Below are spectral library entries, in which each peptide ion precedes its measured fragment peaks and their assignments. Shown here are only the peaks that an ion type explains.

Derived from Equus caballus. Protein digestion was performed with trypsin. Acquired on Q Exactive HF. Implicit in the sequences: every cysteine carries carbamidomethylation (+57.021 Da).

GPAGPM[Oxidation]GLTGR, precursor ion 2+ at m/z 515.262
155.082, 100.0 "b2"; 158.093, 10.0 "y1-NH3";
175.119, 33.1 "y1"; 198.124, 8.1 "a3";
208.108, 13.0 "b3-H2O"; 226.118, 31.8 "b3";
232.140, 7.3 "y2"; 283.141, 15.6 "b4";
333.189, 13.1 "y3"; 503.293, 50.6 "y5";
650.326, 9.4 "y6"; 683.384, 52.9 "y7-CH4SO";
740.406, 80.3 "y8-CH4SO"; 804.403, 16.7 "y8";
811.445, 55.8 "y9-CH4SO"
Estimated confidence: 0.90
Could also be: GPAGP[Oxidation]MGLTGR, probability 0.05

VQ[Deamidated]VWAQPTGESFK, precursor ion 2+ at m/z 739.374
130.087, 2.6 "y1-NH3"; 147.113, 7.1 "y1";
159.077, 1.7 "internal-TG"; 159.092, 34.4 "W immonium";
171.113, 6.1 "internal-PT-CO"; 181.098, 1.7 "internal-PT-H2O";
199.108, 3.2 "internal-PT"; 200.103, 6.5 "internal-AQ";
201.124, 51.7 "a2"; 211.108, 2.0 "b2-H2O";
229.119, 100.0 "b2"; 258.124, 11.3 "internal-WA";
258.160, 13.1 "internal-VW-CO"; 286.155, 19.6 "internal-VW";
288.119, 3.2 "internal-TGE"; 294.182, 7.3 "y2";
328.186, 14.3 "b3"; 381.213, 17.9 "y3";
385.171, 13.7 "internal-PTGE"; 386.181, 7.2 "internal-WAQ";
415.198, 6.5 "internal-Q[Deamidated]VW"; 472.204, 5.6 "internal-PTGES";
486.235, 6.7 "internal-Q[Deamidated]VWA"; 486.272, 1.7 "a4";
510.258, 2.7 "y4"; 514.268, 6.4 "b4";
567.277, 13.4 "y5"; 585.304, 5.3 "b5";
619.270, 5.3 "internal-PTGESF"; 668.324, 5.5 "y6";
747.365, 7.0 "y7-H2O"; 765.378, 71.9 "y7";
875.432, 9.4 "y8-H2O"; 876.412, 21.4 "y8-NH3";
893.434, 2.7 "y8"; 964.474, 16.1 "y9";
1150.556, 12.9 "y10"; 1249.618, 2.9 "y11"
Estimated confidence: 0.98

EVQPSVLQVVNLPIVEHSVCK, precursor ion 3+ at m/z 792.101
201.124, 100.0 "a2"; 211.107, 56.7 "b2-H2O";
229.119, 13.4 "b2"; 266.150, 43.7 "internal-PSV-H2O";
284.161, 52.1 "internal-PSV"; 307.144, 14.9 "y2";
313.187, 11.2 "internal-VVN"; 339.166, 42.0 "b3-H2O";
341.218, 20.0 "internal-VLQ"; 357.177, 12.0 "b3";
397.243, 16.1 "internal-PSVL"; 493.244, 14.9 "y4";
525.304, 44.8 "internal-PSVLQ"; 624.369, 17.7 "internal-PSVLQV";
630.302, 38.4 "y5"; 858.414, 23.7 "y7";
1068.547, 84.4 "y9"; 1181.621, 18.7 "y10";
1295.684, 14.2 "y11"; 1394.745, 17.6 "y12"
Estimated confidence: 0.99

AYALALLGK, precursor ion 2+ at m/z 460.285
130.086, 21.1 "y1-NH3"; 186.124, 10.8 "y2-H2O";
204.134, 100.0 "y2"; 288.134, 12.8 "b3-H2O";
306.143, 11.3 "b3"; 317.218, 73.2 "y3";
501.339, 39.2 "y5"; 614.422, 12.7 "y6"
Estimated confidence: 0.98

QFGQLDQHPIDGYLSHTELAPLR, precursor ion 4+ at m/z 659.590
136.076, 39.3 "Y immonium"; 175.119, 45.2 "y1";
183.150, 64.6 "internal-PI-CO"; 186.088, 46.0 "internal-GQ";
201.124, 9.2 "internal-LS"; 211.144, 31.7 "internal-PI";
225.099, 10.6 "internal-SH"; 235.120, 12.3 "internal-HP";
248.140, 32.1 "a2"; 258.124, 7.8 "b2-H2O";
259.108, 45.4 "b2-NH3"; 316.129, 7.1 "b3-NH3";
326.172, 15.7 "internal-PID"; 333.157, 52.5 "b3";
368.230, 33.9 "y3-NH3"; 381.153, 12.0 "internal-DQH";
385.255, 35.1 "y3"; 443.203, 10.2 "b4-H2O";
456.294, 28.3 "y4"; 569.377, 52.0 "y5";
671.313, 31.4 "b6-H2O"; 698.423, 60.1 "y6";
799.380, 14.2 "b7-H2O"; 799.466, 100.0 "y7";
936.522, 30.0 "y8"; 937.429, 10.4 "b8-NH3";
1023.552, 49.1 "y9"; 1136.641, 13.3 "y10";
1471.752, 13.3 "y13"
Estimated confidence: 0.99

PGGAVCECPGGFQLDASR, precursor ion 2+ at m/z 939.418
155.081, 27.1 "b2"; 175.119, 9.2 "y1";
186.087, 6.9 "internal-GGA"; 212.103, 47.9 "b3";
242.149, 7.9 "internal-QL"; 255.145, 30.9 "a4";
283.140, 100.0 "b4"; 290.079, 7.9 "internal-CE";
333.188, 39.7 "y3"; 354.214, 33.4 "a5";
382.208, 29.1 "b5"; 450.111, 6.9 "internal-CEC";
561.299, 7.2 "y5"; 950.475, 9.2 "y9";
1047.520, 82.2 "y10"; 1207.550, 31.2 "y11";
1336.592, 12.6 "y12"; 1496.618, 35.7 "y13"
Estimated confidence: 0.99